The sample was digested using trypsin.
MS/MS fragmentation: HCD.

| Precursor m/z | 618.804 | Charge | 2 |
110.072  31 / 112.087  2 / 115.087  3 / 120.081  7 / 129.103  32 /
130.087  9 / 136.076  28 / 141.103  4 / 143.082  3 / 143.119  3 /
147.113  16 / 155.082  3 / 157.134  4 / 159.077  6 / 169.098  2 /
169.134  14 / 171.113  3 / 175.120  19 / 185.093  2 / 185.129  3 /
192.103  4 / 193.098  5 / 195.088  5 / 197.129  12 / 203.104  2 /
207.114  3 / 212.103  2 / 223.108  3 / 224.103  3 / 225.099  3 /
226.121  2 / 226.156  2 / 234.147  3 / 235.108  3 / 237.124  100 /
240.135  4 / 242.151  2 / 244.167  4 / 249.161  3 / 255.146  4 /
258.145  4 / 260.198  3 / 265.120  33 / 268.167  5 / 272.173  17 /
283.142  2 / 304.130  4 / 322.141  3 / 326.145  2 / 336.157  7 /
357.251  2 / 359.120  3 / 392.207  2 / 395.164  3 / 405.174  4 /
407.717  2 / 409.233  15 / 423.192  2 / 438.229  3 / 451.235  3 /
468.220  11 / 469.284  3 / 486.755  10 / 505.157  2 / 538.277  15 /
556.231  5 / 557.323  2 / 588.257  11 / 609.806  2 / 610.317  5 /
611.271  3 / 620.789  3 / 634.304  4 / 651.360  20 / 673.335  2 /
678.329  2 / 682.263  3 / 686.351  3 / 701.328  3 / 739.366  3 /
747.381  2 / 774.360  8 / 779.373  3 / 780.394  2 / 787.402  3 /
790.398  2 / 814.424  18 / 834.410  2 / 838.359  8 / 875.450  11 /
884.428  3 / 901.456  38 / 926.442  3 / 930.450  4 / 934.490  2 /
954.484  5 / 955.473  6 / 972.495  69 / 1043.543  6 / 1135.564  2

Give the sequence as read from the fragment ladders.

Charge 2+ and m/z 618.804 put the neutral mass of the precursor at 1235.593 Da.

y ions, from the C-terminus, starting at water plus a proton (19.018):
y1 175.120: +156.102 = R
y2 272.173: +97.053 = P
y3 409.233: +137.060 = H
y4 538.277: +129.044 = E
y5 651.360: +113.083 = L/I
y6 814.424: +163.064 = Y
y7 901.456: +87.032 = S
y8 972.495: +71.039 = A
y9 1135.564: +163.069 = Y
From: last y ion; to: whole peptide (MH+); difference: 101.04 = T

Take a proton (1.007) as the start and read the b series from the N-terminus:
b2 265.120: +264.113 = maybe T + Y; order not shown
b3 336.157: +71.037 = A
b4 423.192: +87.035 = S

With a calculated mass of 1235.593 Da, TYASYIEHPR is the matched peptide. Note that the steps do not separate L from I.

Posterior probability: 99%
What each peak is:
- 237.124: a2
- 972.495: y8
- 901.456: y7
- 265.120: b2
- 110.072: H immonium
- 136.076: Y immonium
- 651.360: y5
- 175.120: y1
- 814.424: y6
- 272.173: y2
- 409.233: y3
- 538.277: y4
- 486.755: y8++
- 336.157: b3
- 159.077: internal AS
- 955.473: y8-NH3
- 954.484: y8-H2O
- 255.146: y2-NH3
- 304.130: internal YAS-H2O
- 405.174: b4-H2O
- 207.114: internal YA-CO
- 451.235: y7++
- 322.141: internal YAS
- 235.108: internal YA
- 884.428: y7-NH3
- 609.806: precursor-H2O++
- 407.717: y6++
- 1135.564: y9
- 392.207: y3-NH3
- 423.192: b4
- 112.087: R-NH3 immonium